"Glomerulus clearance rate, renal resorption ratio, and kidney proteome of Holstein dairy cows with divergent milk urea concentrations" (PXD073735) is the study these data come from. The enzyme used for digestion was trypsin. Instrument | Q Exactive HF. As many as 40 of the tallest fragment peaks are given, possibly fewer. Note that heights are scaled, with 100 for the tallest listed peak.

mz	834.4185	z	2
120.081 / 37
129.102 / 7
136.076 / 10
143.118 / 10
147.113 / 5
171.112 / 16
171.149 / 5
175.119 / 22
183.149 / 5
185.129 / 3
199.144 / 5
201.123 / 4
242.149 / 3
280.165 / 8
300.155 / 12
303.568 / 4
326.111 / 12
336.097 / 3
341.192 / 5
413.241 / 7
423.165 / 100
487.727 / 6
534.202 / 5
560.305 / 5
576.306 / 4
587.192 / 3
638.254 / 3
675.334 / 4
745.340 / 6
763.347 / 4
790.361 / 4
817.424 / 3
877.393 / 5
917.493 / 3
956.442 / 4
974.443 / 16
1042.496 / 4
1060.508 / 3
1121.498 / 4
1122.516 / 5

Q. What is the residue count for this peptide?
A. The peptide has 14 residues.

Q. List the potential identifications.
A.
- GLELYLDLLSQPC(triox)R (confidence 90%)

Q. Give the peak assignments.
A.
y1	175.119
y2	326.111
y3	423.165
y5	638.254
b2	171.112
b3	300.155
b4	413.241
b5	576.306
b8	917.493
y4-NH3	534.202
a2	143.118
int. LS	201.123
imm Y	136.076

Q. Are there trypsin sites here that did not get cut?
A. None present.

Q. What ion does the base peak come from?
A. At m/z 423.165 the ion is y3, which denotes the last 3 residues (PCR), charge 1+.

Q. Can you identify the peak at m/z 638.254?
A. The peak at m/z 638.254 is assigned to y5, which represents the last 5 residues (SQPCR), charge 1+.

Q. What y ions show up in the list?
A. y1, y2, y3 and y5.